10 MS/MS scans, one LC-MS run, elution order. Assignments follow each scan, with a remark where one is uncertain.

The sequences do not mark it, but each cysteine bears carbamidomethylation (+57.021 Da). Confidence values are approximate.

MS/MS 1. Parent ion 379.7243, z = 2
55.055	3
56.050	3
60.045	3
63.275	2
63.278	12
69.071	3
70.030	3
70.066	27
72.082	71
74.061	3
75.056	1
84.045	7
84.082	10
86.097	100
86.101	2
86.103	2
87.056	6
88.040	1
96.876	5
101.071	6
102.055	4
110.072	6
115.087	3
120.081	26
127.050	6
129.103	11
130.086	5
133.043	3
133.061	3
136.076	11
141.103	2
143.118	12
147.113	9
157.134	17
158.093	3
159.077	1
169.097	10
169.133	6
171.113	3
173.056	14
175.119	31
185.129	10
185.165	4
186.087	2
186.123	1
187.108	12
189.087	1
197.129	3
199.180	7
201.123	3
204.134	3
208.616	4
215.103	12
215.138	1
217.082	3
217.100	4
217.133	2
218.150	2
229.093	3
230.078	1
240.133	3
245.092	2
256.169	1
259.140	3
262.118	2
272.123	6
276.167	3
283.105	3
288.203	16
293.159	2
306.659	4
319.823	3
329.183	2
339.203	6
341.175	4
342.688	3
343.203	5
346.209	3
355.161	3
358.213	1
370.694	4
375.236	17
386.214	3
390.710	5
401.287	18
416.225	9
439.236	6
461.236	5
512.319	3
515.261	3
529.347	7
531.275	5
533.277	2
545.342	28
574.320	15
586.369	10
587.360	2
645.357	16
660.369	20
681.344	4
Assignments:
175.119: y(1) +R
288.203: y(2) +I
401.287: y(3) +L
529.347: y(4) +Q
586.369: y(5) +G
229.093: b(3) +GNG
158.093: y(1)-NH3
512.319: y(4)-NH3
84.045: Q-NH3 immonium
86.097: L/I immonium
87.056: N immonium
101.071: Q immonium
Hits: {"GNGQLIR via the M+1 peak": "60%", "GN(+0.98)GQLIR": "15%"}
A deamidated peptide is hard to tell from a heavier isotope of the unmodified one.

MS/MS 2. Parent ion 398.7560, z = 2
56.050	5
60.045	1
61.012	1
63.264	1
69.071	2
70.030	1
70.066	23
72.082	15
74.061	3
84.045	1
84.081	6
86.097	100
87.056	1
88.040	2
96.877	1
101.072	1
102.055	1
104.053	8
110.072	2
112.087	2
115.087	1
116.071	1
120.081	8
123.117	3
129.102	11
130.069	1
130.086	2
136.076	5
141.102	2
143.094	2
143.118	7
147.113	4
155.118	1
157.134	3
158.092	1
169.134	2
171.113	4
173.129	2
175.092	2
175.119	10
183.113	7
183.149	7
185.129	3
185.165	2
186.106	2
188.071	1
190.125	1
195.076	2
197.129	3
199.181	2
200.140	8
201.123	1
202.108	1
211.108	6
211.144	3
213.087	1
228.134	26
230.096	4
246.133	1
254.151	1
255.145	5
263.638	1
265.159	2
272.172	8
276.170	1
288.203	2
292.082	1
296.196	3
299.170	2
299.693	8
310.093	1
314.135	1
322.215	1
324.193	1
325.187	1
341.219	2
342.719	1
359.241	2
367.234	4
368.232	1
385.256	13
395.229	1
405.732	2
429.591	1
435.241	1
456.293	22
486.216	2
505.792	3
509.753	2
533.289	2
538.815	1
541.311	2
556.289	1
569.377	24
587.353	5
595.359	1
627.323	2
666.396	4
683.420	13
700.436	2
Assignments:
175.119: y(1) +R
272.172: y(2) +P
385.256: y(3) +L
456.293: y(4) +A
569.377: y(5) +L
683.420: y(6) +N
228.134: b(2) +IN
341.219: b(3) +L
158.092: y(1)-NH3
255.145: y(2)-NH3
368.232: y(3)-NH3
666.396: y(6)-NH3
211.108: b(2)-NH3
324.193: b(3)-NH3
395.229: b(4)-NH3
200.140: a(2)
157.134: internal LA-CO
183.149: internal LP-CO
185.129: internal LA
211.144: internal LP
299.170: internal NLA
70.066: P immonium
86.097: L/I immonium
87.056: N immonium
112.087: R-NH3 immonium
Hits: {"INLALPR": "99%"}
Error: +1.0 ppm
Intensity explained: 59%

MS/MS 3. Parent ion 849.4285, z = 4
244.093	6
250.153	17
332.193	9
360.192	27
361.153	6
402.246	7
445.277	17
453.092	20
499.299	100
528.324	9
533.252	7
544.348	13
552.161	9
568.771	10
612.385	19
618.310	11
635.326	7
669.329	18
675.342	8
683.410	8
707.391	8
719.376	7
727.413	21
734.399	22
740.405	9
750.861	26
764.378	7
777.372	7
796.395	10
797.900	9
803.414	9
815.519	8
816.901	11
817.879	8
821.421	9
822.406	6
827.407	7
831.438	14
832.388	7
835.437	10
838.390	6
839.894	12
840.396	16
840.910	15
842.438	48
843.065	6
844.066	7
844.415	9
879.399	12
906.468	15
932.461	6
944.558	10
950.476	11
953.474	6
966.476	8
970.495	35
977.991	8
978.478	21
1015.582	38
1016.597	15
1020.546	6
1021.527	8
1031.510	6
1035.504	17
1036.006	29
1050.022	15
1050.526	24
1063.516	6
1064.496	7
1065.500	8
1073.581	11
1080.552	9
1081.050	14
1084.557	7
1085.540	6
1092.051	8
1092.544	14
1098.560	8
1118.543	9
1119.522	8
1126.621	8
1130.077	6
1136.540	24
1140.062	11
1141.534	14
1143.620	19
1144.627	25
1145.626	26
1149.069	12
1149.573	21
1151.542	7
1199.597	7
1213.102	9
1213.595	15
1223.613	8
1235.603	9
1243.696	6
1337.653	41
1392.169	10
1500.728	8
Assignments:
402.246: y(4)
499.299: y(5) +P
250.153: y(5)(2+)
612.385: y(6) +I
727.413: y(7) +D
842.438: y(8) +D
970.495: y(9) +Q
1098.560: y(10) +Q
1199.597: y(11) +T
1080.552: y(20)(2+)
1130.077: y(21)(2+) +V
635.326: b(6)
734.399: b(7) +V
821.421: b(8) +S
950.476: b(9) +E
1065.500: b(10) +N(+0.98)
533.252: b(10)(2+)
1136.540: b(11) +A
568.771: b(11)(2+)
1235.603: b(12) +V
618.310: b(12)(2+)
1021.527: b(19)(2+)
1050.022: b(20)(2+) +G
1149.069: b(22)(2+) +PT
1213.102: b(23)(2+) +Q
1392.169: b(26)(2+) +QDD
953.474: y(9)-NH3
803.414: b(8)-H2O
932.461: b(9)-H2O
1118.543: b(11)-H2O
1119.522: b(11)-NH3
1140.062: b(22)-H2O(2+)
1050.526: b(20)(2+) isotope
1081.050: y(20)(2+) isotope
1149.573: b(22)(2+) isotope
1213.595: b(23)(2+) isotope
Hits: {"ALHAQNVSEN(+0.98)AVVLVHPTCGPTQQDDIPGAVR": "98%"}
Error: +3.3 ppm
Intensity explained: 42%

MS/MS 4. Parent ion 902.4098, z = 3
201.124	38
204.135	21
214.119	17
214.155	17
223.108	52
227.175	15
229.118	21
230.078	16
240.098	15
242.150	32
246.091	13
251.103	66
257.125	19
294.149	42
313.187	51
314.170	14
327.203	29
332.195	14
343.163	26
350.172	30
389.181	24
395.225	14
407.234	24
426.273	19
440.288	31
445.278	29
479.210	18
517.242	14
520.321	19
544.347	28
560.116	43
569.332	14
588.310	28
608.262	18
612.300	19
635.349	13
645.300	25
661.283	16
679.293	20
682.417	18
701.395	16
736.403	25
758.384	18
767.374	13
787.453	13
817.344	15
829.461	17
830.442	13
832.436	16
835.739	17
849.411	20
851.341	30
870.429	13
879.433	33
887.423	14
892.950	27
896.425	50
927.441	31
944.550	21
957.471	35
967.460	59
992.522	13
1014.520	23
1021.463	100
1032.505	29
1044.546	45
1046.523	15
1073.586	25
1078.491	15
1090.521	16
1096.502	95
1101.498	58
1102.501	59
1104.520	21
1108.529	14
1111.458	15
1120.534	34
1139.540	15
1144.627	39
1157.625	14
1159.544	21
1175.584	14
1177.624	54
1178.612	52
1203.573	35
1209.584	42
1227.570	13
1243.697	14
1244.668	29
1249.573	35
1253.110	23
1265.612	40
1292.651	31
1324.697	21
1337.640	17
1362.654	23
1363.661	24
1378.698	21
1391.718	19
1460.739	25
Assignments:
294.149: y(2) +M(+15.99)K
407.234: y(3) +I
520.321: y(4) +L
635.349: y(5) +D
736.403: y(6) +T
896.425: y(7) +C
967.460: y(8) +A
1096.502: y(9) +E
1209.584: y(10) +I
1337.640: y(11) +Q
927.441: y(15)(2+)
1227.570: y(21)(2+)
251.103: b(2) +SY
350.172: b(3) +V
479.210: b(4) +E
608.262: b(5) +E
679.293: b(6) +A
851.341: b(8) +GD
1111.458: b(10) +PY
1032.505: y(9)-CH4SO
1078.491: y(9)-H2O
661.283: b(6)-H2O
223.108: a(2)
314.170: internal IEA
389.181: internal PYQ
517.242: internal PYQQ
645.300: internal PYQQQ
758.384: internal PYQQQI
Hits: {"SYVEEAGDPYQQQIEACTDLIM(+15.99)K via the M+1 peak": "99%"}
Intensity explained: 31%

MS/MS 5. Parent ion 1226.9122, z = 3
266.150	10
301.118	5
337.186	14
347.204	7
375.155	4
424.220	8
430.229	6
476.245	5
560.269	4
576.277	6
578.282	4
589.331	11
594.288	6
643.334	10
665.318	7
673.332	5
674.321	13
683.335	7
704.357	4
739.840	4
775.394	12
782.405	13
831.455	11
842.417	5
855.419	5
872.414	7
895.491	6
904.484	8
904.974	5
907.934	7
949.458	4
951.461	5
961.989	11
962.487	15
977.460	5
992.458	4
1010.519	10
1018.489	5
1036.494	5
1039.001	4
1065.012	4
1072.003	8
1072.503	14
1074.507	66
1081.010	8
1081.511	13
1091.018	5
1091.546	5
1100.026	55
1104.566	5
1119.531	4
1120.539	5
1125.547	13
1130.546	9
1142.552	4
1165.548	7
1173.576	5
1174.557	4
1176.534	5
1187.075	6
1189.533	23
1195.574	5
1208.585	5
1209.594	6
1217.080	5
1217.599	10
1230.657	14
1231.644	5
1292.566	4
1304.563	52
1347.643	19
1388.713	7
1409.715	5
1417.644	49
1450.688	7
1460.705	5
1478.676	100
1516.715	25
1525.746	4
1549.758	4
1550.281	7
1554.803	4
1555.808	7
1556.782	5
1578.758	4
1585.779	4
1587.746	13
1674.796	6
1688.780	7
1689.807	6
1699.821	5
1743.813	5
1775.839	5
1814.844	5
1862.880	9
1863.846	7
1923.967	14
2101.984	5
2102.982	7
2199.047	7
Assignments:
347.204: y(3) +ATR
476.245: y(4) +E
589.331: y(5) +L
704.357: y(6) +D
775.394: y(7) +A
977.460: y(9) +SD
1074.507: y(10) +P
1189.533: y(11) +D
1304.563: y(12) +D
1417.644: y(13) +L
1516.715: y(14) +V
1587.746: y(15) +A
1688.780: y(16) +T
1775.839: y(17) +S
1862.880: y(18) +S
2101.984: y(21) +PAA
2199.047: y(22) +P
1100.026: y(22)(2+)
1165.548: y(23)(2+) +M
643.334: b(5)
855.419: b(7) +PD
1018.489: b(8) +Y
1119.531: b(9) +T
560.269: b(9)(2+)
1347.643: b(11) +VE
674.321: b(11)(2+)
1478.676: b(12) +M
739.840: b(12)(2+)
1743.813: b(15) +PPA
872.414: b(15)(2+)
1814.844: b(16) +A
907.934: b(16)(2+)
951.461: b(17)(2+) +S
1081.010: b(20)(2+) +STA
1130.546: b(21)(2+) +V
1187.075: b(22)(2+) +L
1091.018: y(22)-H2O(2+)
665.318: b(11)-H2O(2+)
1036.494: b(19)-H2O(2+)
1072.003: b(20)-H2O(2+)
1072.503: b(20)-NH3(2+)
1450.688: a(12)
266.150: internal PPA
337.186: internal PPAA
424.220: internal PPAAS
1081.511: b(20)(2+) isotope
1120.539: b(9) isotope
2102.982: y(21) isotope
Hits: {"MQNLRPDYTVEMPPAASSTAVLDDPSDADLEATR via the M+2 peak": "99%"}
Intensity explained: 67%

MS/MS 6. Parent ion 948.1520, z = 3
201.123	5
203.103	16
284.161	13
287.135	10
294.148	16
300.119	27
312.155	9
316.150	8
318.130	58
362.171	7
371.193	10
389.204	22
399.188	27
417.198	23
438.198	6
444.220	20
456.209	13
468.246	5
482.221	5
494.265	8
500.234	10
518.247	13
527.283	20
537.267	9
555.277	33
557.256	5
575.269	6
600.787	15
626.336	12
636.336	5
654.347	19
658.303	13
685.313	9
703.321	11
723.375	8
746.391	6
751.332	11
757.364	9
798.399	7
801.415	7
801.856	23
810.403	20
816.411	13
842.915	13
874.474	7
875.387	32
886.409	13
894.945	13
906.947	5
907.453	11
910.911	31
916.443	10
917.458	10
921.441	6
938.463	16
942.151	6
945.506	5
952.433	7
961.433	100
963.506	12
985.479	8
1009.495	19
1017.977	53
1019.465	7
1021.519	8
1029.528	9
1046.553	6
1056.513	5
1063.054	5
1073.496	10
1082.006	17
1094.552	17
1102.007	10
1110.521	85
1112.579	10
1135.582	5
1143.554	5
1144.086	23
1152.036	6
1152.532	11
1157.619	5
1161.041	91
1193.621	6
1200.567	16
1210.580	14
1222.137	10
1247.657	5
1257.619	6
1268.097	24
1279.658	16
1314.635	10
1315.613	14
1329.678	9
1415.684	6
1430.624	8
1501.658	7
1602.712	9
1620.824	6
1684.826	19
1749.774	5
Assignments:
294.148: y(2) +M(+15.99)K
494.265: y(4) +TV
723.375: y(6) +TQ
810.403: y(7) +S
938.463: y(8) +Q
1009.495: y(9) +A
1257.619: y(11) +FT
1314.635: y(12) +G
1415.684: y(13) +T
1684.826: y(16) +PTA
842.915: y(16)(2+)
963.506: y(18)(2+) +LK
1094.552: y(20)(2+) +FD
1144.086: y(21)(2+) +V
1193.621: y(22)(2+) +V
1222.137: y(23)(2+) +G
284.161: b(3) +SPV
399.188: b(4) +D
456.209: b(5) +G
555.277: b(6) +V
654.347: b(7) +V
801.415: b(8) +F
916.443: b(9) +D
1029.528: b(10) +L
1157.619: b(11) +K
921.441: y(8)-NH3
945.506: y(9)-CH4SO
1046.553: y(10)-CH4SO
1620.824: y(16)-CH4SO
1135.582: y(21)-NH3(2+)
438.198: b(5)-H2O
537.267: b(6)-H2O
636.336: b(7)-H2O
371.193: a(4)
527.283: a(6)
287.135: internal AQS
312.155: internal PVD
362.171: internal VFD
468.246: internal PVDGV
Hits: {"SPVDGVVFDLKPTATGFTAQSTQTVM(+15.99)K via the M+1 peak": "99%"}
Intensity explained: 30%

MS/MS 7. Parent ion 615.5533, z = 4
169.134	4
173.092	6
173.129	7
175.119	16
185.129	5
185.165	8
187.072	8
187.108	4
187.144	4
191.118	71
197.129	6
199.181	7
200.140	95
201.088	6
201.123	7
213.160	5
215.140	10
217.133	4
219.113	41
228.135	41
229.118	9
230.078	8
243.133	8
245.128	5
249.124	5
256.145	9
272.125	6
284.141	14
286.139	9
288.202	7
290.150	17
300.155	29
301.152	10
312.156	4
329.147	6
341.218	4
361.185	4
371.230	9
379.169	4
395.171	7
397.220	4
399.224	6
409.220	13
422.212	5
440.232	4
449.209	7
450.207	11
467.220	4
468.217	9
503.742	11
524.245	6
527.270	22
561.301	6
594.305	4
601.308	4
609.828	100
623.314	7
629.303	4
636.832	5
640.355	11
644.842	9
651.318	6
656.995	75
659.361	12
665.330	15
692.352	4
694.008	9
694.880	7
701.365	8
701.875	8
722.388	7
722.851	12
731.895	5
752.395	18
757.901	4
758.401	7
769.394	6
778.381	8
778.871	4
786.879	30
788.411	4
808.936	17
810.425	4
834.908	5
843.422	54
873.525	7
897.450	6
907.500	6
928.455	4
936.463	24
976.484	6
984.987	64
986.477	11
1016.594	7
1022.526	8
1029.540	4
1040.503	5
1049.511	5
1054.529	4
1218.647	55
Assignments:
175.119: y(1) +R
440.232: y(3) +QH
527.270: y(4) +S
640.355: y(5) +I
769.394: y(6) +E
897.450: y(7) +Q
665.330: y(10)(2+) +RFE
722.851: y(11)(2+) +D
786.879: y(12)(2+) +Q
843.422: y(13)(2+) +L
936.463: y(14)(2+) +W
984.987: y(15)(2+) +P
656.995: y(15)(3+)
1049.511: y(16)(2+) +E
219.113: b(2) +AF
290.150: b(3) +A
361.185: b(4) +A
834.908: y(13)-NH3(2+)
976.484: y(15)-NH3(2+)
1040.503: y(16)-H2O(2+)
191.118: a(2)
272.125: internal AAE
Hits: {"AFAAEPWLQDRFEQEISQHR via the M+1 peak": "99%"}
Intensity explained: 38%

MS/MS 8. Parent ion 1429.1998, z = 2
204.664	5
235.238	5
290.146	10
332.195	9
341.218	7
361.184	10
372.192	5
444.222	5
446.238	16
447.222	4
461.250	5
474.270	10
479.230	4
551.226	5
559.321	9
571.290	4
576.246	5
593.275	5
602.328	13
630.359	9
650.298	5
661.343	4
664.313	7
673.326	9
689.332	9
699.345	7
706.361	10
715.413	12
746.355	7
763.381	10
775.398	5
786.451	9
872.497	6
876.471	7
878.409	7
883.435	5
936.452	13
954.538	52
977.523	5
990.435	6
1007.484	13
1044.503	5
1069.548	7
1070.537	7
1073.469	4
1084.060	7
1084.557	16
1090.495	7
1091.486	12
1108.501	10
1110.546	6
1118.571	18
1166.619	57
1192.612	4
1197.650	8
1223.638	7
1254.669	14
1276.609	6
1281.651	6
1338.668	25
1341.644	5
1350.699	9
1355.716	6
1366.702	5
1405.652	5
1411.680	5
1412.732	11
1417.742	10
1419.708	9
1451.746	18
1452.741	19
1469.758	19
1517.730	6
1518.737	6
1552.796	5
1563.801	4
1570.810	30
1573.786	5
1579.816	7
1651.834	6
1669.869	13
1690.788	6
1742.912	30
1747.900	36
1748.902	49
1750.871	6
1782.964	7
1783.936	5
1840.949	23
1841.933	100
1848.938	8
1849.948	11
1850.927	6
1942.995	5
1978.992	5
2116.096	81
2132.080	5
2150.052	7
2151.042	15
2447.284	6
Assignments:
290.146: y(2) +DR
361.184: y(3) +A
474.270: y(4) +L
602.328: y(5) +Q
715.413: y(6) +L
786.451: y(7) +A
954.538: y(9) +PA
1069.548: y(10) +D
1166.619: y(11) +P
1281.651: y(12) +D
1338.668: y(13) +G
1451.746: y(14) +L
1579.816: y(15) +Q
1747.900: y(17) +PA
1848.938: y(18) +T
2150.052: y(21) +GDE
332.195: b(3) +FAL
479.230: b(4) +M(+15.99)
593.275: b(5) +N
706.361: b(6) +L
763.381: b(7) +G
878.409: b(8) +D
1108.501: b(10) +ET
1276.609: b(12) +PA
1517.730: b(14) +QL
576.246: b(5)-NH3
689.332: b(6)-NH3
746.355: b(7)-NH3
990.435: b(9)-NH3
1044.503: b(10)-CH4SO
1090.495: b(10)-H2O
1091.486: b(10)-NH3
1419.708: precursor-NH3(2+)
1452.741: y(14) isotope
1518.737: b(14) isotope
1748.902: y(17) isotope
1849.948: y(18) isotope
2151.042: y(21) isotope
Hits: {"FALM(+15.99)NLGDETPAQLGDPDPAALQLADR via the M+2 peak": "90%", "FALM(+15.99)NLGDETPAQ(+0.98)LGDPDPAALQLADR via the M+1 peak": "5%"}
A deamidated peptide is hard to tell from a heavier isotope of the unmodified one.
Intensity explained: 43%

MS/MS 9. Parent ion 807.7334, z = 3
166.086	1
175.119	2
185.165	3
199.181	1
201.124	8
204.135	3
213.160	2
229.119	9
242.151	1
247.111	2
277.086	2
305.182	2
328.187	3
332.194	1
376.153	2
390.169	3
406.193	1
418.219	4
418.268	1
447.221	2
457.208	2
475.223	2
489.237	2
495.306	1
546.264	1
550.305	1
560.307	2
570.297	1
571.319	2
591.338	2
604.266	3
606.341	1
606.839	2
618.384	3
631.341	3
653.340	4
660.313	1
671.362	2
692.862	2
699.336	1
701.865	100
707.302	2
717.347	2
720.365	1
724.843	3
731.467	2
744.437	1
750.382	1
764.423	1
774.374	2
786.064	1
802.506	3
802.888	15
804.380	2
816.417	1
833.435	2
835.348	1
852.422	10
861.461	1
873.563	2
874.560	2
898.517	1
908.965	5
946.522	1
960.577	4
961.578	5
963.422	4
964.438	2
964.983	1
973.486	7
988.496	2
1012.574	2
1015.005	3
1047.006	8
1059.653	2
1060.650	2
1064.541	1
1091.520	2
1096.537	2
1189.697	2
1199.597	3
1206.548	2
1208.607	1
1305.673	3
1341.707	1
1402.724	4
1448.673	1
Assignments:
175.119: y(1) +R
418.219: y(3) +WG
963.422: y(9)
1091.520: y(10) +K
546.264: y(10)(2+)
1206.548: y(11) +D
1448.673: y(13) +EL
724.843: y(13)(2+)
774.374: y(14)(2+) +V
802.888: y(15)(2+) +G
852.422: y(16)(2+) +V
908.965: y(17)(2+) +L
973.486: y(18)(2+) +E
1047.006: y(19)(2+) +M(+15.99)
1096.537: y(20)(2+) +V
229.119: b(2) +DL
328.187: b(3) +V
475.223: b(4) +M(+15.99)
604.266: b(5) +E
717.347: b(6) +L
816.417: b(7) +V
1015.005: y(19)-CH4SO(2+)
1064.541: y(20)-CH4SO(2+)
457.208: b(4)-H2O
699.336: b(6)-H2O
201.124: a(2)
786.064: precursor-CH4SO(3+)
376.153: internal VM(+15.99)E
390.169: internal M(+15.99)EL
489.237: internal LVM(+15.99)E
Hits: {"DLVM(+15.99)ELVGVELDKGAQSSDWGR via the M+1 peak": "99%"}
Intensity explained: 35%

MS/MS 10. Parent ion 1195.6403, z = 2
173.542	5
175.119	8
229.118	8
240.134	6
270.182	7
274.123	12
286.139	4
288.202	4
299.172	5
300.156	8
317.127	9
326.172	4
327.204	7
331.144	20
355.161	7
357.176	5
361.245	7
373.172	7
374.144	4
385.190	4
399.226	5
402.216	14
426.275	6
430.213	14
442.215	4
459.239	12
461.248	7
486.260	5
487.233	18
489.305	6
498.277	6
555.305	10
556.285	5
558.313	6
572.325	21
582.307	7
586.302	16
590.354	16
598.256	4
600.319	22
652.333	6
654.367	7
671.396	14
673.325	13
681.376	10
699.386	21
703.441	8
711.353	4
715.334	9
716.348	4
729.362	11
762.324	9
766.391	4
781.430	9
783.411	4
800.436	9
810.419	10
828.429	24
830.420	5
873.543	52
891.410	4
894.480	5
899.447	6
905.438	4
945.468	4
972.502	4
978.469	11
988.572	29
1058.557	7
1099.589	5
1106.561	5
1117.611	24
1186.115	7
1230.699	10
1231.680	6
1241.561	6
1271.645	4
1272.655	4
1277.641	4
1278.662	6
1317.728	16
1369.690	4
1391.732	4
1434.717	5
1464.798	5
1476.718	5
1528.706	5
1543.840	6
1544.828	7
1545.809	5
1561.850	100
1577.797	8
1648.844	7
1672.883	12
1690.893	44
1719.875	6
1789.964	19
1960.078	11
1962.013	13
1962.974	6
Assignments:
361.245: y(3) +TLK
489.305: y(4) +Q
590.354: y(5) +T
703.441: y(6) +L
873.543: y(8) +GL
988.572: y(9) +N(+0.98)
1117.611: y(10) +E
1230.699: y(11) +I
1317.728: y(12) +S
1464.798: y(13) +F
1561.850: y(14) +P
781.430: y(14)(2+)
1690.893: y(15) +E
1789.964: y(16) +V
1960.078: y(18) +GL
274.123: b(2) +LC
331.144: b(3) +G
430.213: b(4) +V
487.233: b(5) +G
600.319: b(6) +L
699.386: b(7) +V
828.429: b(8) +E
1543.840: y(14)-H2O
1544.828: y(14)-NH3
1672.883: y(15)-H2O
582.307: b(6)-H2O
681.376: b(7)-H2O
810.419: b(8)-H2O
402.216: a(4)
459.239: a(5)
572.325: a(6)
671.396: a(7)
800.436: a(8)
229.118: internal VE
270.182: internal VGL
286.139: internal N(+0.98)GL
317.127: internal CGV
326.172: internal VEP
327.204: internal GVGL
399.226: internal GLVE
Hits: {"LCGVGLVEPFSIEN(+0.98)GLLTQTLK via the M+1 peak": "90%"}
Intensity explained: 64%

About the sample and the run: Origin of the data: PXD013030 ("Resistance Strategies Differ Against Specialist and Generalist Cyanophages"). The sample was digested using trypsin. Data were collected with HCD fragmentation on Q Exactive.